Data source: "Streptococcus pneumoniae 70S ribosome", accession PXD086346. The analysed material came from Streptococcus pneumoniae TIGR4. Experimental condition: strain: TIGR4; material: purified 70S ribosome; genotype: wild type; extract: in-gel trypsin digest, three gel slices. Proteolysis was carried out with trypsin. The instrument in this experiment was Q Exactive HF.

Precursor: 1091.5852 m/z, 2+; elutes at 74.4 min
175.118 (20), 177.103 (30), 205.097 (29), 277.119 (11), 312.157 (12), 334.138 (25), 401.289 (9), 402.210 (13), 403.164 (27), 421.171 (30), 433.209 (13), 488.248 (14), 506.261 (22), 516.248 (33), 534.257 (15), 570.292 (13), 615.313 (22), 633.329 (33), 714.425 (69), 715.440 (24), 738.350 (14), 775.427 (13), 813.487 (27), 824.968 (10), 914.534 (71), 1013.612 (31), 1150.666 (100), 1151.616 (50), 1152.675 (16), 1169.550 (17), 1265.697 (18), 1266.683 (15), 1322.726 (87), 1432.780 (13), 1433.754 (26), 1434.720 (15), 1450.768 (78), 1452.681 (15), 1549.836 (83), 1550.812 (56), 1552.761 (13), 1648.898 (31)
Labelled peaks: y1 (175.118), y3 (401.289), y6 (714.425), y7 (813.487), y8 (914.534), y9 (1013.612), y10 (1150.666), y11 (1265.697), y12 (1322.726), y13 (1450.768), y14 (1549.836), y14 2+ (775.427), y15 (1648.898), y15 2+ (824.968), b2 (205.097), b3 (334.138), b4 (421.171), b5 (534.257), b6 (633.329), b11 (1169.550), y13-H2O (1432.780), y13-NH3 (1433.754), b4-H2O (403.164), b5-H2O (516.248), b6-H2O (615.313), a2 (177.103), a5 (506.261), internal FE (277.119)
Peptide: GFESLVVQGDHVTVGQQLIR - very high, 99%
PTMs: none
Elemental formula: C96H156N28O30
Calculated mass: 2181.1542 Da
Mass error: +0.7 ppm
Explained intensity: 78%
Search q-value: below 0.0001
Protein: PTS system sucrose-specific EIIBCA component (SP_1884, A0A0H2URK8)
Position in protein: 587-606
Residues whose order the peaks leave open: G1-F2, G15-Q17